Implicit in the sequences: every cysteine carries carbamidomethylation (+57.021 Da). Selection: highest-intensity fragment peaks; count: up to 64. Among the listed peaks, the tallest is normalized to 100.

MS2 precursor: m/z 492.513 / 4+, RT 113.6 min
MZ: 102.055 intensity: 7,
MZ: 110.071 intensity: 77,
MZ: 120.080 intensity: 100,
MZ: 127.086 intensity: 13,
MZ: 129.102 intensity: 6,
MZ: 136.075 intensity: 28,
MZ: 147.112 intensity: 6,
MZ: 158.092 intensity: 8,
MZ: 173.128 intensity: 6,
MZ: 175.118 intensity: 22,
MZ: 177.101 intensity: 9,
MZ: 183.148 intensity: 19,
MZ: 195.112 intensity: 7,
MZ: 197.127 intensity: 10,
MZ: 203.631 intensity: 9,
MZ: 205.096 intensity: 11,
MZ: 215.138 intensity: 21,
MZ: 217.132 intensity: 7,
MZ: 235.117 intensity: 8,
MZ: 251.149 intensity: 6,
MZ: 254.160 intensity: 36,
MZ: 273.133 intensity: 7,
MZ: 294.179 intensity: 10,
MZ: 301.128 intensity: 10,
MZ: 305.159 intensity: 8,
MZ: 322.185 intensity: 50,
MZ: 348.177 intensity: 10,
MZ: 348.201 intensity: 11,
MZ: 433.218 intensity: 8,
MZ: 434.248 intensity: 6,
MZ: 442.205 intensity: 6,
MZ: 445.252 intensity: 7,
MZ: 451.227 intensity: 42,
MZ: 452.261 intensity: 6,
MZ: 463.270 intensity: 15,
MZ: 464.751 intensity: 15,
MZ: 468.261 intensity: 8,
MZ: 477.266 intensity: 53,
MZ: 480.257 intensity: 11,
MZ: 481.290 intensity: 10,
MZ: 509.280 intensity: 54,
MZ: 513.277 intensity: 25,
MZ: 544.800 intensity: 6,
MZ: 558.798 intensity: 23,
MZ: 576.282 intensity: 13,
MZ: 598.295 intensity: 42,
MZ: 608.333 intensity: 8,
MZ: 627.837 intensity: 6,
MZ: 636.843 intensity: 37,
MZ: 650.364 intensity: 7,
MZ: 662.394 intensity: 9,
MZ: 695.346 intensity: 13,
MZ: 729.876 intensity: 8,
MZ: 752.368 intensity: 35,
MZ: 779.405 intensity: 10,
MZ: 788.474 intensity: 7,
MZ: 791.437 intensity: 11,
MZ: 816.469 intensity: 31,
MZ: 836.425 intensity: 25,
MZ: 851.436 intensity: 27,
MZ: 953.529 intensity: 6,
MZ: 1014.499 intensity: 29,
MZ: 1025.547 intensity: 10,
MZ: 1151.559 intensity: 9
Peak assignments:
- Imm-F, 120.080
- Imm-H, 110.071
- b5, 509.280
- b9(2+), 477.266
- y2, 322.185
- y4, 598.295
- y3, 451.227
- b12(2+), 636.843
- b2, 254.160
- y6, 752.368
- b8, 816.469
- y8, 1014.499
- Imm-Y, 136.075
- y7, 851.436
- internal-LHYV, 513.277
- b10(2+), 558.798
- y1, 175.118
- y9(2+), 576.282
- y5, 695.346
- internal-PLH, 348.201
- internal-HY, 301.128
- y5(2+), 348.177
- y9, 1151.559
- y12(2+), 729.876
- b9-H2O(2+), 468.261
- y1-NH3, 158.092
- b11(2+), 608.333
- y2-NH3, 305.159
- y3-H2O, 433.218
- internal-PPLH, 445.252
- internal-HY-CO, 273.133
- a8, 788.474
- Imm-E, 102.055
- internal-PP, 195.112
- b4-H2O, 434.248
- b12-H2O(2+), 627.837
- b9, 953.529
- internal-LH, 251.149
- b4, 452.261
Match: RPPTGPPLHYVGPFEFR
Conf.: 99%
Mods: none
Chemical formula: C94H135N25O22
Theoretical neutral mass: 1966.0214 Da
Bond coverage: 12 of 16

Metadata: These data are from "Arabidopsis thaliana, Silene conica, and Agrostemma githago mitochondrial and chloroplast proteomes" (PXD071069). Percoll-gradient chloroplasts from rosette leaves; lysis with PreOmics iST buffer, S-trap trypsin digestion; nanoLC (EASY-nLC 1200, Aurora 25 cm C18, 160 min gradient) on Q Exactive HF, positive ESI, data-dependent top-12 MS/MS; label-free quantification. The sample: organism: Arabidopsis thaliana; strain: Col-0; material: purified chloroplasts from rosette leaves; time: about 9 weeks after sowing; medium: potting mix, short day (10 h light); extract: PreOmics iST lysis, S-trap tryptic digest. Cleavage enzyme: trypsin. How were the spectra acquired? On Q Exactive HF, using HCD.